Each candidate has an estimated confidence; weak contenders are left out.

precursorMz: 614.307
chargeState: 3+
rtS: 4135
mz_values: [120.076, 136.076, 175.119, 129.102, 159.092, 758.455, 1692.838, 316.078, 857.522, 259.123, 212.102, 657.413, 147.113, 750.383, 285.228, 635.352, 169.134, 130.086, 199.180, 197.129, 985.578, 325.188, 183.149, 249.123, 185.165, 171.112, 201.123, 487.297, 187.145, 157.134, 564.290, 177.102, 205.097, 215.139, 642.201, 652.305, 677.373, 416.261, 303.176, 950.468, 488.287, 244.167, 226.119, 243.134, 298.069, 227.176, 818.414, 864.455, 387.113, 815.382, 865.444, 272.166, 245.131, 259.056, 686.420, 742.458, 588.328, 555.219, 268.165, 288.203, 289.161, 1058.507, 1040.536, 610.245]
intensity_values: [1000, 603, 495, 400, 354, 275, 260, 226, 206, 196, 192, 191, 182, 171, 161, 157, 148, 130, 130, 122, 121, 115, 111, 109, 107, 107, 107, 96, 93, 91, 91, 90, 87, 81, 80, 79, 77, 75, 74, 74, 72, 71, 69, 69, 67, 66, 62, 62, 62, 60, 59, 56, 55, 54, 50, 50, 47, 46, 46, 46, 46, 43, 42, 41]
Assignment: (+27.99)-DDGATGDPVQVTGLALGAR
Match confidence: high
Modified residues: formylation on the N-terminus
Formula: C76H125N23O30
Share of listed intensity explained: 25%
Cleavages seen: 12 of 18
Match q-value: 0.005
Source protein: IPTL-CTERM protein sorting domain-containing protein (MELA_00855, A0A564ZIL9)
Taxon: Candidatus Methylomirabilis
Fragment assignments:
| m/z | ion |
|---|---|
| 175.119 | y1 |
| 259.056 | b2 |
| 298.069 | b3-H2O |
| 303.176 | y3 |
| 316.078 | b3 |
| 325.188 | internal-PVQ |
| 387.113 | b4 |
| 416.261 | y4 |
| 487.297 | y5 |
| 642.201 | b7-H2O |
| 657.413 | y7 |
| 677.373 | y14²⁺ |
| 758.455 | y8 |
| 857.522 | y9 |
| 985.578 | y10 |

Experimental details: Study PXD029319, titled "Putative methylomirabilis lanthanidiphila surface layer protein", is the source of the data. The sample is from Candidatus Methylomirabilis lanthanidiphila. The study asks what gives Methylomirabilis lanthanidiphila its polygonal cell shape and identifies its surface layer (S-layer) protein. S-layer patches were enriched from an anaerobic methane-oxidizing bioreactor enrichment culture by SDS boiling and ultracentrifugation, then digested in solution and analysed by shotgun proteomics, including a check for glycosylation. Recorded for this sample: material: enriched S-layer patches from bioreactor enrichment culture; medium: nitrite mineral medium with methane; extract: S-layer enrichment (SDS boiling, ultracentrifugation). Enzyme: trypsin. The experiment used Q Exactive as its mass spectrometer.